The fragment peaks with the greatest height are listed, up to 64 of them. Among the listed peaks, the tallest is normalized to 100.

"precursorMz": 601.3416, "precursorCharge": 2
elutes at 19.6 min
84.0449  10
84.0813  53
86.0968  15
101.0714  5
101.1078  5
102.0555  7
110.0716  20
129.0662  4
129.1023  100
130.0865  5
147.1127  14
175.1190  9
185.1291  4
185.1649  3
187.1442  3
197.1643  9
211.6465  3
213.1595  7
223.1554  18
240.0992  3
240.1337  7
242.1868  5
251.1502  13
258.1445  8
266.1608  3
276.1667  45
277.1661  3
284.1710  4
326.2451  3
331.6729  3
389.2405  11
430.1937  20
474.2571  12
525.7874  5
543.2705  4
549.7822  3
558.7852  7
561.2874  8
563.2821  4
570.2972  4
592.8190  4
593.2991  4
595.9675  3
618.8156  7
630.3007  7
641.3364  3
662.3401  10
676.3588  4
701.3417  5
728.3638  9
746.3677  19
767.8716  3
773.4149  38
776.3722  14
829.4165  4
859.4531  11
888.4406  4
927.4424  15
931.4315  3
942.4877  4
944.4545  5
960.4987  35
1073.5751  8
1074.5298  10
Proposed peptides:
1) KITIGQSPTEK (prob. 0.99)
Modified residues: none; Chemical formula: C52H92N14O18; Calculated monoisotopic mass: 1200.6714 Da; Mass error: -2.3 ppm; Matched intensity: 48%; Bond coverage: 7 of 10; Source protein: C-1-tetrahydrofolate synthase, cytoplasmic (Mthfd1, Q922D8); Position in protein: 543-553; Species: Mus musculus; Order not shown by the fragments: G5-Q6, P8-E10
Labelled peaks: [(147.1127, "y1"), (474.2571, "y4"), (561.2874, "y5"), (746.3677, "y7"), (859.4531, "y8"), (960.4987, "y9"), (1073.5751, "y10"), (242.1868, "b2"), (129.1023, "y1-H2O"), (130.0865, "y1-NH3"), (258.1445, "y2-H2O"), (728.3638, "y7-H2O"), (942.4877, "y9-H2O"), (101.1078, "a1"), (84.0449, "immonium E-H2O"), (84.0813, "immonium K-NH3"), (86.0968, "immonium L/I"), (101.0714, "immonium Q"), (102.0555, "immonium E")]
Probably mixed in: KGEDPLATDTR, 2+, precursor 601.80. Ions: y1 175.1190, y2 276.1667, b4 430.1937, y5 563.2821, y6 676.3588, y7 773.4149, y8 888.4406, b9 927.4424

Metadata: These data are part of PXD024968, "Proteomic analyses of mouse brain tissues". Material from Mus musculus was analysed. Proteolysis was carried out with trypsin. Acquisition details: instrument Q Exactive HF, fragmentation HCD.